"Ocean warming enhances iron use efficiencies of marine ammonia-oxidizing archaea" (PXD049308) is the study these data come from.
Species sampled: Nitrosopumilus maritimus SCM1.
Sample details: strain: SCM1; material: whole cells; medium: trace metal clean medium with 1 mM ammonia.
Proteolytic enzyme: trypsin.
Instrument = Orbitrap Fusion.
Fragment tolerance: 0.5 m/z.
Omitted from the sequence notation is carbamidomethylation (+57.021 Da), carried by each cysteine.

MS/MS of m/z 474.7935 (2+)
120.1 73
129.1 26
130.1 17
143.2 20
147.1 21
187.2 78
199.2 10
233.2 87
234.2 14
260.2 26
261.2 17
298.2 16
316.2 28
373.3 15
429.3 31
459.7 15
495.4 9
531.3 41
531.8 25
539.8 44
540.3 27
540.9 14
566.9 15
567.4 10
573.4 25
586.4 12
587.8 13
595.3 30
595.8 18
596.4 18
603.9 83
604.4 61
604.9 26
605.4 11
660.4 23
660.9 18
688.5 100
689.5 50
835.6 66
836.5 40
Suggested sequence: LFDSLLLK, probability 99%
Intensity explained: 39%
Cleavages seen: 6 of 7
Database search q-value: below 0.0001
Protein match: Histidine--tRNA ligase (Nmar_0236, A9A304)
Position in protein: 143-150
Protein's organism: Nitrosopumilus maritimus
Stretches of unproven order: S4-L5
Peak labels: 120.1 -> immonium F, 129.1 -> y1-H2O, 147.1 -> y1, 233.2 -> a2, 260.2 -> y2, 261.2 -> b2, 373.3 -> y3, 573.4 -> y5, 688.5 -> y6, 835.6 -> y7, 836.5 -> y7 isotope